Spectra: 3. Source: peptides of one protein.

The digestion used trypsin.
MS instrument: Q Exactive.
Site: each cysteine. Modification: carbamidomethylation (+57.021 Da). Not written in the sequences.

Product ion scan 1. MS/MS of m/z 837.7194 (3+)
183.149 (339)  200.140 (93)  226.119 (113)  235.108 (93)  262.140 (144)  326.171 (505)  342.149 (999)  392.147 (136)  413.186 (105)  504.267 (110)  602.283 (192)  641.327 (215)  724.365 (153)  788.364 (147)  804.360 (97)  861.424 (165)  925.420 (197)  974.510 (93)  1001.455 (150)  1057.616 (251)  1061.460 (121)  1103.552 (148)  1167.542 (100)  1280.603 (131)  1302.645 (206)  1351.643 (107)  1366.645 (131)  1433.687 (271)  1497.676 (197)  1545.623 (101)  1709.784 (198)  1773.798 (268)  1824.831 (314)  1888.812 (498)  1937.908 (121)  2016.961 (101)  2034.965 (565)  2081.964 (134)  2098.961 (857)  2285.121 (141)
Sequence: (-17.03)-QVMAPLDFEMAQELHM(+15.99)HLEDK
P(correct): 99%
Identified fragments: b3 (342.15), y17 (2098.96), y17-CH4SO (2034.97), PLD internal (326.17), y15 (1888.81), y15-CH4SO (1824.83), y12-CH4SO (1433.69), y14 (1773.80), y5 (641.33), y11-CH4SO (1302.65), y12 (1497.68), y7 (925.42), PLDFE internal (602.28), y7-CH4SO (861.42), y6-CH4SO (724.37), y16^2+ (1001.46), y9-CH4SO (1103.55), y6 (788.36), y2 (262.14), DFE internal (392.15), y11 (1366.65), y16-CH4SO (1937.91), y4 (504.27), b4 (413.19), y9 (1167.54), y8-CH4SO (974.51)

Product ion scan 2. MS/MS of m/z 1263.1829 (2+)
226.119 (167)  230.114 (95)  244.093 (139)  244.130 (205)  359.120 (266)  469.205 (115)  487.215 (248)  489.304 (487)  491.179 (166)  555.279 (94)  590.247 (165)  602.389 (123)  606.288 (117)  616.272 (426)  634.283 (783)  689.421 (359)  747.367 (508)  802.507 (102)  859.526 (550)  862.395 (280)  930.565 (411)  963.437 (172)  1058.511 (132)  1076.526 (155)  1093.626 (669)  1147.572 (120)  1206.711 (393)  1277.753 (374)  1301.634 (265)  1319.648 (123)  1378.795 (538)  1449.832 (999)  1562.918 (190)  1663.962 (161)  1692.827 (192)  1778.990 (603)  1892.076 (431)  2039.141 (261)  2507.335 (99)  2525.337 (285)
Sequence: DGADKFIDTIATAIYAGLSITQLK
P(correct): 99%
Identified fragments: y14 (1449.83), b6 (634.28), y10 (1093.63), y17 (1778.99), y8 (859.53), y13 (1378.80), b7 (747.37), y4 (489.30), y18 (1892.08), b6-H2O (616.27), y9 (930.57), y11 (1206.71), y12 (1277.75), y6 (689.42), p (2525.34), b8 (862.40), b4 (359.12), b13-H2O (1301.63), y19 (2039.14), b5 (487.22), DK internal (244.13), y15 (1562.92), b9 (963.44), y16 (1663.96), b10 (1076.53), b3 (244.09), b10-H2O (1058.51), y5 (602.39), b13 (1319.65), b11 (1147.57), a6 (606.29), b5-H2O (469.21), y7 (802.51), TQ internal (230.11)

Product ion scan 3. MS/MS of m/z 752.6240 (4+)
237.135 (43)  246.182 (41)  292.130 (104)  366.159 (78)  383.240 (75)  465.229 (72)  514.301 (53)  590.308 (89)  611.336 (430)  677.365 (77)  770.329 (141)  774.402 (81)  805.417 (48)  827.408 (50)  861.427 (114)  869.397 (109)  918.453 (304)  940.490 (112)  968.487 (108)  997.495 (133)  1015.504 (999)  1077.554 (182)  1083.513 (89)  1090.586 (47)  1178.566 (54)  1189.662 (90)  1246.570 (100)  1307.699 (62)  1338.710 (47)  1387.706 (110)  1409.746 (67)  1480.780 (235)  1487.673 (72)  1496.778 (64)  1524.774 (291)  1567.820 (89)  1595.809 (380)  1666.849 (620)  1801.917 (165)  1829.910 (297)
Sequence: GEYQVIHLHPVNHAAYYPGSYPMHVK
P(correct): 99%
Identified fragments: y9 (1015.50), b15 (1666.85), y5 (611.34), b14 (1595.81), y8 (918.45), b16 (1829.91), b13 (1524.77), b9 (1077.55), a16 (1801.92), y9-H2O (997.50), y7 (861.43), b8 (940.49), b12 (1387.71), YQ internal (292.13), a14 (1567.82), PVNHAA internal (590.31), y6 (774.40), PMH internal (366.16), y3 (383.24), PMHV internal (465.23), a13 (1496.78), y10 (1178.57), b7 (827.41), HV internal (237.14), y2 (246.18)
Looks chimeric with: QMYDYQYPIER, charge 2, m/z 753.34; its peaks: y4 (514.30), y5 (677.37), y6 (805.42), y7 (968.49), y8 (1083.51), y9 (1246.57)

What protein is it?
Pyridine nucleotide-disulfide oxidoreductase (FUT82_17000, A0A0B7GSM5, Treponema phagedenis).

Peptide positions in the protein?
QVMAPLDFEMAQELHMHLEDK (184-204), GEYQVIHLHPVNHAAYYPGSYPMHVK (348-373), DGADKFIDTIATAIYAGLSITQLK (391-414).

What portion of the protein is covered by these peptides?
71 of 808 residues, which is 9%.